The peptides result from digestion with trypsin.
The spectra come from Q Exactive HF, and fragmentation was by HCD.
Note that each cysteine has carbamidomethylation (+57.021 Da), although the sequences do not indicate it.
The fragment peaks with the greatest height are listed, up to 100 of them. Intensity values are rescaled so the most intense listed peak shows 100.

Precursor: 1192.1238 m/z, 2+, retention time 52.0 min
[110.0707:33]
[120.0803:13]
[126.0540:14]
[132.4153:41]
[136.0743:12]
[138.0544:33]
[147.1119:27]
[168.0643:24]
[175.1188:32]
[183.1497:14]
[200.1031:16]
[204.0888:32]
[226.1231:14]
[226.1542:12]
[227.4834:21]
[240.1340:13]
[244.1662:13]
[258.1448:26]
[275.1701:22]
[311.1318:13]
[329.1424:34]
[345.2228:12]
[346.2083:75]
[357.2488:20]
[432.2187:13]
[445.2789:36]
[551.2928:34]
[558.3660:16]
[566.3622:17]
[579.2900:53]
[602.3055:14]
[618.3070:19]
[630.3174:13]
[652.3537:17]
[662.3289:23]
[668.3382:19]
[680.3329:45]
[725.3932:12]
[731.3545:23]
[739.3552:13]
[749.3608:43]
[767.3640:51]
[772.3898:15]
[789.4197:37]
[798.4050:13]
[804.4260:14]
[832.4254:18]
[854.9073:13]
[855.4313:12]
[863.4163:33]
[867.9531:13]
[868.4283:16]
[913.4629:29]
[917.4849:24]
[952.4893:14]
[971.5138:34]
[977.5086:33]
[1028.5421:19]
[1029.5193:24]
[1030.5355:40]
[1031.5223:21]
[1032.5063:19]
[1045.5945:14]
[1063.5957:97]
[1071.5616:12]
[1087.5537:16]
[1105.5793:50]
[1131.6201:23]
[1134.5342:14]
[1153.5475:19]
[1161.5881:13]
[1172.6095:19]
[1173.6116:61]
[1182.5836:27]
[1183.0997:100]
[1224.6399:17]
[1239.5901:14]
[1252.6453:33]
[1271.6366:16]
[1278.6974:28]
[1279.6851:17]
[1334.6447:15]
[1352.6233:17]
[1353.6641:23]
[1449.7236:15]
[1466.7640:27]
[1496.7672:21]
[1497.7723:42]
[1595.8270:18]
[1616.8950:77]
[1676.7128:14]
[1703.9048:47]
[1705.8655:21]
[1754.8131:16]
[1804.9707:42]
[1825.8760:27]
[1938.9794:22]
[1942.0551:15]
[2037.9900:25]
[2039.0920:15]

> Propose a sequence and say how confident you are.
{"EAQLHTSPLQFTLQCALVAQK": 0.99}

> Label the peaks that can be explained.
110.0707 (imm H), 120.0803 (imm F), 147.1119 (y1), 200.1031 (AQ internal), 258.1448 (y2-NH3), 275.1701 (y2), 311.1318 (b3-H2O), 329.1424 (b3), 346.2083 (y3), 445.2789 (y4), 551.2928 (a5), 558.3660 (y5), 579.2900 (b5), 618.3070 (b11-NH3 2+), 662.3289 (b6-H2O), 668.3382 (b12-H2O 2+), 680.3329 (b6), 749.3608 (b7-H2O), 767.3640 (b7), 772.3898 (y7-NH3), 789.4197 (y7), 913.4629 (b16 2+), 917.4849 (y8), 971.5138 (y17 2+), 977.5086 (b9), 1087.5537 (b10-H2O), 1105.5793 (b10), 1131.6201 (y10), 1183.0997 (prec-H2O 2+), 1224.6399 (a11), 1252.6453 (b11), 1278.6974 (y11), 1353.6641 (b12), 1449.7236 (b13-NH3), 1466.7640 (b13), 1616.8950 (y14), 1703.9048 (y15), 1804.9707 (y16), 1825.8760 (b16), 1938.9794 (b17), 1942.0551 (y17)

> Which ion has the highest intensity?
The identity of the m/z 1183.0997 peak is prec-H2O 2+: the whole peptide after loss of water.

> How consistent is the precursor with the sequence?
The theoretical m/z is 1192.1256, which gives an error of -1.5 ppm.